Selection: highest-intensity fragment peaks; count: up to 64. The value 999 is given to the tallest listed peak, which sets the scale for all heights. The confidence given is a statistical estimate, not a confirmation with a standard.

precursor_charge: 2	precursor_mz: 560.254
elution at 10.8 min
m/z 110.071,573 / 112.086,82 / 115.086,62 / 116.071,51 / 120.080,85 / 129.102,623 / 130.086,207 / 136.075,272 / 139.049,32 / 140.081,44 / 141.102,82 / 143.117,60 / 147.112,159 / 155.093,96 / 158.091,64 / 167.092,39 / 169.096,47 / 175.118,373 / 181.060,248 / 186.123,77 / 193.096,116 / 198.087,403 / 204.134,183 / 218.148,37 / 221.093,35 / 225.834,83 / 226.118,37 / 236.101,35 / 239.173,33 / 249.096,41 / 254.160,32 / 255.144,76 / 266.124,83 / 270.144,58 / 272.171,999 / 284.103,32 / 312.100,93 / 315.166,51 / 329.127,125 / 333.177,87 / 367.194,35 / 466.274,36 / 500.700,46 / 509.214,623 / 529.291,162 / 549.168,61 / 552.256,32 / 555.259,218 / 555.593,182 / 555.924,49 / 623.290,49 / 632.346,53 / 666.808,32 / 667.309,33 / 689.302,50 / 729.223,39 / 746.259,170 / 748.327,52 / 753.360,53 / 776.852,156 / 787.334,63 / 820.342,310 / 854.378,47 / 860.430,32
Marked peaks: {"147.112": "y1", "333.177": "y2", "854.378": "y7", "266.124": "b2", "787.334": "b7", "129.102": "y1-18", "130.086": "y1-17", "315.166": "y2-18", "249.096": "b2-17", "110.071": "immonium H", "120.080": "immonium F"}
Proposed peptide: HQGTFTDE[Carbamidomethyl]K (long shot, 35%) or another sequence or form (likely, 65%)
Precursor neutral mass: 1118.493 Da

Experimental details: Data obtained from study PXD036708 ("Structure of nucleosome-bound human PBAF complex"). Species: Homo sapiens. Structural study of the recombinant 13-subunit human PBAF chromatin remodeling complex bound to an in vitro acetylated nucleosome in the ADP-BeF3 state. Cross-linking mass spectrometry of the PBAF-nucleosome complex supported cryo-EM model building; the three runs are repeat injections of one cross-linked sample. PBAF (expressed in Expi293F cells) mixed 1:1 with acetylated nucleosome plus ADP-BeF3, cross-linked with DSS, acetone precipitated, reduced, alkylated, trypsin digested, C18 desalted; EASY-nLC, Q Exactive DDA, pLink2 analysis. Recorded for this sample: strain: Expi293F; material: purified recombinant PBAF complex bound to acetylated nucleosome; treatment: DSS cross-linking with ADP-BeF3. Enzymatic digestion was performed using trypsin. The fragmentation method was HCD, and the measurements were made on Q Exactive.